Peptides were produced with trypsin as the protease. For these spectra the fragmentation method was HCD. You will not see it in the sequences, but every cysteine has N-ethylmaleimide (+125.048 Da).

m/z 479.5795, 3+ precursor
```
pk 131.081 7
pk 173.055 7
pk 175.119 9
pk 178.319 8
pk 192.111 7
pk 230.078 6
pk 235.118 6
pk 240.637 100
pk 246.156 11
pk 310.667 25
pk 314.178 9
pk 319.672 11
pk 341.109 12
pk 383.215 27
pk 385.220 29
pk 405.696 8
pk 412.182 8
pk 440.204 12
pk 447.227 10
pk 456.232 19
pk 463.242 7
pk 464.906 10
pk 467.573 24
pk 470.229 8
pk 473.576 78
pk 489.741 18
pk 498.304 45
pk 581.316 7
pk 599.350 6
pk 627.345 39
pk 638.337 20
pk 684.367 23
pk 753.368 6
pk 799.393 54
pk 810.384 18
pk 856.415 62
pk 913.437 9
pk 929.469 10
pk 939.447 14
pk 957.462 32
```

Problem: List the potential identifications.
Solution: RVELEGDGTPHAR [confident]

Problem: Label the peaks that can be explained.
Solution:
240.637 y4(2+)
473.576 precursor-18(3+)
856.415 b8
799.393 b7
498.304 b4
627.345 b5
957.462 b9
385.220 b3
383.215 y3
310.667 y6-18(2+)
684.367 b6
638.337 y6
810.384 y8
319.672 y6(2+)
246.156 y2
929.469 a9
314.178 b5(2+)
175.119 y1
470.229 b9-18(2+)
405.696 y8(2+)
173.055 internal GD
192.111 y3(2+)
463.242 y4-17
581.316 y5
753.368 y7
235.118 internal PH
230.078 internal GDG
599.350 a5

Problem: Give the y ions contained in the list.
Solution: y1, y2, y3, y4, y5, y6, y7 and y8.

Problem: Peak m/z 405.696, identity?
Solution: m/z 405.696 is identified as y8(2+), representing the last 8 residues (GDGTPHAR), charge 2+.